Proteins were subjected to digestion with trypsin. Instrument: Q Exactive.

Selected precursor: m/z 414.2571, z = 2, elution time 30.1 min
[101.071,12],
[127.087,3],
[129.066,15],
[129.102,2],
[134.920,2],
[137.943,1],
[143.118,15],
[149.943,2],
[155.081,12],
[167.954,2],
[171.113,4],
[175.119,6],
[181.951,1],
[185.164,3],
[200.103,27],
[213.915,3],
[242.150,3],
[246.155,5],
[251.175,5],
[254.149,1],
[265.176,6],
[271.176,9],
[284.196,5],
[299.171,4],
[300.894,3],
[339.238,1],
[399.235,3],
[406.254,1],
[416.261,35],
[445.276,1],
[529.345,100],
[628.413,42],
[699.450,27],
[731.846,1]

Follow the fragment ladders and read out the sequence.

A precursor at m/z 414.2571 with charge 2+ means a neutral mass of 826.500 Da.

From the C-terminus, the y series, with water plus one proton (19.018) as its origin:
y1 175.119: +156.101 = R
y2 246.155: +71.036 = A
y(n) 416.261: +170.106 = a mass that would fit A + V, or G + L/I
y(n) 529.345: +113.084 = L/I
y(n) 628.413: +99.068 = V
y(n) 699.450: +71.037 = A
Whole peptide (MH+) minus the last y ion: 128.06 = a mass that would fit Q, or A + G

b series, N-terminal residue first, counted from a proton (1.007):
b(n) 129.066: +128.059 = a mass that would fit Q, or A + G
b(n) 200.103: +71.037 = A
b(n) 299.171: +99.068 = V

The steps fix <128.059>AVL<170.106>AR, where a mass stands for residues that they leave open. Each L may be isoleucine.

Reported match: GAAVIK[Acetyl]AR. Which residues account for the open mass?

128.059 Da is GA, whose residues add up to 128.059.
170.106 Da is K[Acetyl], whose residues add up to 170.106.
Whole peptide: calculated 826.502 Da, measured 826.500.

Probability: 0.99
Annotation:
175.119 y1
246.155 y2
416.261 y3
529.345 y4
265.176 y4^2
628.413 y5
699.450 y6
129.066 b2
200.103 b3
299.171 b4
399.235 y3-17
101.071 a2
271.176 a4
171.113 internal AV
242.150 internal K[Acetyl]A
284.196 internal IK[Acetyl]
143.118 imm(K(ac))